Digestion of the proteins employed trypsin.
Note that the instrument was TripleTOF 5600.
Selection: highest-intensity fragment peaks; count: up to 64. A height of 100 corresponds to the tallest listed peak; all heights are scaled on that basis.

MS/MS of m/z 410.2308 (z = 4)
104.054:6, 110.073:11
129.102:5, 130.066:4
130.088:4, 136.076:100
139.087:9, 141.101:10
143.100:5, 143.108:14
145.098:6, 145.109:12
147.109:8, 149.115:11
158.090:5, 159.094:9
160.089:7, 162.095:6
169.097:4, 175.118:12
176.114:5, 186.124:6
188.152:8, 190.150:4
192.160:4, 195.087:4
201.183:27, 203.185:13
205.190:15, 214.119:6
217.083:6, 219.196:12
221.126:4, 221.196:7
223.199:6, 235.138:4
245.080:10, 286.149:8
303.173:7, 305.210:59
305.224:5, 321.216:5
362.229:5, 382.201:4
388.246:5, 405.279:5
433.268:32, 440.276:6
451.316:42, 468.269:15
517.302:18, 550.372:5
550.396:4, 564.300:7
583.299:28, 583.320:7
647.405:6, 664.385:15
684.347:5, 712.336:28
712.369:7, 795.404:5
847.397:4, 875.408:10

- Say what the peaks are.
  imm(Y) (136.076); intact tag (305.210); a1 (440.276); y1 (451.316); b1 (468.269); y2 (550.396); b2 (583.299); y3-17 (647.405); a3 (684.347); b3 (712.336); b4 (875.408)

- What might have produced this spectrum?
  (itraq8)-YDEYVNVK(itraq8)
P(correct): 99%
Could also be: nothing close

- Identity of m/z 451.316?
  The peak at m/z 451.316 comes from y1, that is, the last residue (K), charge 1+.

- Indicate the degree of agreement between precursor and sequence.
  Calc. m/z 410.2303, error +1.2 ppm.